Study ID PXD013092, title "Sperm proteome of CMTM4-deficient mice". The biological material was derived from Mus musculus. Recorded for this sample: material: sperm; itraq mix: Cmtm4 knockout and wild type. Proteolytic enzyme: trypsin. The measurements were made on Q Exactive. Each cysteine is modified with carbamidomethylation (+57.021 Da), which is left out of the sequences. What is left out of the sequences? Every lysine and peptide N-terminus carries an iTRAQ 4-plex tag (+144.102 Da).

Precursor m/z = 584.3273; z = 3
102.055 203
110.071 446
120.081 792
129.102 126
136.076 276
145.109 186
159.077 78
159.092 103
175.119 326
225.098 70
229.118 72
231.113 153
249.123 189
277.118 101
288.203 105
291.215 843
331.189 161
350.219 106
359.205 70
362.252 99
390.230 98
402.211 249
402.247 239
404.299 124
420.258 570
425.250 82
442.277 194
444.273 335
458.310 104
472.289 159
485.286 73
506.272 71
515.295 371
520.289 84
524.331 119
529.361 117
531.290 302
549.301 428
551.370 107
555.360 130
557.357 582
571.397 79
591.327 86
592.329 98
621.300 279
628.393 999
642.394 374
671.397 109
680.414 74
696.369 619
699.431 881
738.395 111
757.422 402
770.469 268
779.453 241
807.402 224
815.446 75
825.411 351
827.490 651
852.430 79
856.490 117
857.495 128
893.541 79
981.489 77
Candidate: WLLAAAGVEFEEK
Confidence: almost certain
Other possibilities: -
Modifications: only the fixed ones
Theoretical neutral mass: 1749.9545 Da
Cleavages seen: 12 of 12
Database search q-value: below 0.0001
Neutral mass: 1749.960 Da
Order not fixed by the main ion series: none
Ions assigned:
- b4, 628.393
- b5, 699.431
- y1, 291.215
- immonium F, 120.081
- b7, 827.490
- y4, 696.369
- b3, 557.357
- y2, 420.258
- y3, 549.301
- y5, 825.411
- b2, 444.273
- y3-H2O, 531.290
- b6, 770.469
- y2-H2O, 402.247
- y5-H2O, 807.402
- immonium E, 102.055
- internal EF-CO, 249.123
- intact tag, 145.109
- b1, 331.189
- a3, 529.361
- immonium W, 159.092
- internal EF, 277.118
- internal VE, 229.118